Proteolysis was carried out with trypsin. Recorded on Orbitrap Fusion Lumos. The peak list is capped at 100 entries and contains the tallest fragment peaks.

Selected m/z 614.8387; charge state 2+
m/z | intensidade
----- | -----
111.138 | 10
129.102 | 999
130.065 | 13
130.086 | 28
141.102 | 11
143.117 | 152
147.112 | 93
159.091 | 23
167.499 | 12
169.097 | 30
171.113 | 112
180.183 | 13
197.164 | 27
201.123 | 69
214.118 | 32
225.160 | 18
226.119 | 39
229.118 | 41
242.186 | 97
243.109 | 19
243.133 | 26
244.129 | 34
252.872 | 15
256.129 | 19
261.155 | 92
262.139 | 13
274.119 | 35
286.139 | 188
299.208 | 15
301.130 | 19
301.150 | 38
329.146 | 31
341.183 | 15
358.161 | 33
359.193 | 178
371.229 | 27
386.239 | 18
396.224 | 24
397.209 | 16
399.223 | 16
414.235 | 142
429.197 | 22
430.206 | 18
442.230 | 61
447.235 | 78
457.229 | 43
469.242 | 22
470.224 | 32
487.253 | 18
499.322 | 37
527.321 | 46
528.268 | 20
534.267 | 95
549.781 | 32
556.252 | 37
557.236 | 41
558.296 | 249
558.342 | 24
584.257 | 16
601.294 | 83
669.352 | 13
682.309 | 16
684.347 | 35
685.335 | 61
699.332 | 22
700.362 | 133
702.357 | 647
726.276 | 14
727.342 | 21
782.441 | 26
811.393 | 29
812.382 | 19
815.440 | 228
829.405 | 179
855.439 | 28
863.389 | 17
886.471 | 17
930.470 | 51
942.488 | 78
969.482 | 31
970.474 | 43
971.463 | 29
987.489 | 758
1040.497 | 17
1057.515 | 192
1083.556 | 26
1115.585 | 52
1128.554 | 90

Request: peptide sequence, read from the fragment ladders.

Precursor record: m/z 614.8387 | charge 2+ | neutral mass 1227.663 Da.

Here is the y series, read from the C-terminus and starting from water plus a proton (19.018):
y1 147.112: +128.094 = K
y2 261.155: +114.043 = N
y3 447.235: +186.080 = W
y4 534.267: +87.032 = S
y6 702.357: +168.090 = tentatively A + P, order unknown
y7 815.440: +113.083 = L/I
y8 930.470: +115.030 = D
y9 987.489: +57.019 = G
y10 1115.585: +128.096 = K
From the end of the y ladder to the whole peptide (MH+): 113.09 = L/I

The b ladder begins at 1.007 (a proton) and is read from the N-terminus:
b2 242.186: +241.179 = tentatively K + L/I, order unknown
b3 299.208: +57.022 = G
b4 414.235: +115.027 = D
b5 527.321: +113.086 = L/I
b? 782.441: +255.120 = a gap, left open
Going from the last b ion to the whole peptide (MH+ minus water): 428.22 = a gap, left open

Combined: LKGDL(168.090 Da)SWNK. These steps give only the mass of each gap. Read L as L or I.

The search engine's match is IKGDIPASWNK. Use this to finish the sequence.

Gap 168.090 -> PA (168.090)
Calculated mass 1227.661 Da; observed 1227.663 Da.

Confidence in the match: 99%
Ion assignments:
147.112: y1
261.155: y2
447.235: y3
534.267: y4
702.357: y6
815.440: y7
930.470: y8
987.489: y9
1115.585: y10
558.296: y10++
242.186: b2
299.208: b3
414.235: b4
527.321: b5
782.441: b8
129.102: y1-H2O
130.086: y1-NH3
244.129: y2-NH3
430.206: y3-NH3
684.347: y6-H2O
685.335: y6-NH3
399.223: y7-H2O++
457.229: y8-NH3++
969.482: y9-H2O
549.781: y10-NH3++
225.160: b2-NH3
396.224: b4-H2O
397.209: b4-NH3
386.239: a4
499.322: a5
141.102: int. PA-CO
169.097: int. PA
201.123: int. DI-CO
229.118: int. DI
256.129: int. PAS
274.119: int. SW
301.130: int. WN
301.150: int. KGD
556.252: int. PASWN
159.091: Imm-W
Likely interfering peptide: VADLEVNQPDK, charge 2, m/z 614.31; its peaks: b2 171.113, y2 262.139, b3 286.139, y3 359.193, y4 487.253, b5 528.268, y5 601.294, y6 700.362, y7 829.405, y8 942.488, y9 1057.515, y10 1128.554